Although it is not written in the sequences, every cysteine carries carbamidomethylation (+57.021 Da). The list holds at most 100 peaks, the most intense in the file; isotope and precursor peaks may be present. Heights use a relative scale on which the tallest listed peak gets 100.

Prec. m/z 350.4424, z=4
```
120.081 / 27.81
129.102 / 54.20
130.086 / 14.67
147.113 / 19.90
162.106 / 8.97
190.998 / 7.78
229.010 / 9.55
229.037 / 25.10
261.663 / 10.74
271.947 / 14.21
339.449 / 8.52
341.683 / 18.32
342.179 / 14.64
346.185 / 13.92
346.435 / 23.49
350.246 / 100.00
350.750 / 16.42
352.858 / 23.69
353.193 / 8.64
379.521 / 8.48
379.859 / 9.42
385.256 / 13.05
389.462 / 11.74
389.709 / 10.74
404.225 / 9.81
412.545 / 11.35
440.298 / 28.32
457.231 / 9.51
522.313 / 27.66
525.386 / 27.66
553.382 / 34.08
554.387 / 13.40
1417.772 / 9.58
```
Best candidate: KKQTDFEHRIP
Confidence in the match: strong
Other candidates: nothing close
Modifications: none
Elemental formula: C62H99N19O18
Calculated mass: 1397.7415 Da
Error: -0.8 ppm
Matched intensity: 28%
From protein: ATP-dependent 6-phosphofructokinase, platelet type (PFKP, Q01813)
Location: 736-746
Species: Homo sapiens
Order not fixed by the main ion series: D5-E7, H8-P11
Marked peaks:
120.081	F immonium
129.102	b2²⁺
261.663	y4²⁺
346.185	precursor-NH3⁴⁺
346.435	precursor-NH3⁴⁺ 13C
385.256	b3
457.231	y7²⁺
522.313	y4

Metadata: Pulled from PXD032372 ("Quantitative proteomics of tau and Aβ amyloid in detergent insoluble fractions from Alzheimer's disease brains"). Sample organism: Homo sapiens. Sample conditions: material: frontal cortex; clinical group: Alzheimer's disease. Digestion of the proteins employed Lys-N. Run on Orbitrap Eclipse, fragmented with HCD.